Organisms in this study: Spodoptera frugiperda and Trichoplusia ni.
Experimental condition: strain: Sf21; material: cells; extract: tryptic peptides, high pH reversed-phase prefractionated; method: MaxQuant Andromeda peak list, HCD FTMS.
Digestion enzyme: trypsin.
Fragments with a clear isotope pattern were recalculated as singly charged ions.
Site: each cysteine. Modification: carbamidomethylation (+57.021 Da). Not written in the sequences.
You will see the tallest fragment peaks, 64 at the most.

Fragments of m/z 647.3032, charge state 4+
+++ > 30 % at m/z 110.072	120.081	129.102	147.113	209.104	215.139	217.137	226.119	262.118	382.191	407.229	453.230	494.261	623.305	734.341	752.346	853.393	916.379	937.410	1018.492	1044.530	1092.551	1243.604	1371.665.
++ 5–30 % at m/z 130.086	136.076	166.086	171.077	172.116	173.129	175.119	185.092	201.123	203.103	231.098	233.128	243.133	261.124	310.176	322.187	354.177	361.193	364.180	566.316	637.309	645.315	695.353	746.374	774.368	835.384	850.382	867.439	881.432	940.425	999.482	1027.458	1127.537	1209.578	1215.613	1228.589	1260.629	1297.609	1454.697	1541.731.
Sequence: MIHAIEWHPQQTSSSTEESPYK (0.99)
Chemical formula: C113H168N30O38S; Mass error: -0.8 ppm; Explained intensity: 69%; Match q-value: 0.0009; Neutral mass: 2585.184 Da; Residues the ladder does not order: M1-H3, P9-Q10, T12-S13
Fragment annotation: 407.229 (y3+); 110.072 (immonium H); 382.191 (b3+); 494.261 (y4+); 752.346 (y6+); 623.305 (y5+); 147.113 (y1+); 217.137 (a2+); 129.102 (y1-H2O+); 453.230 (b4+); 226.119 (internal PQ); 734.341 (y6-H2O+); 1018.492 (b8+); 853.393 (y7+); 1371.665 (b11+); 209.104 (internal HA); 215.139 (internal IE-CO); 1243.604 (b10+); 130.086 (y1-NH3+); 233.128 (internal PY-CO); 136.076 (immonium Y); 310.176 (y2+); 1454.697 (b12-H2O+); 243.133 (internal IE); 695.353 (b6+); 354.177 (internal PQQ); 1541.731 (b13-H2O+); 185.092 (internal SP); 364.180 (b3-H2O+); 881.432 (b7+); 261.124 (internal PY); 566.316 (b5+); 940.425 (y8+); 322.187 (internal IHA); 203.103 (internal TE-CO); 231.098 (internal TE); 1027.458 (y9+); 835.384 (y7-H2O+); 1215.613 (a10+)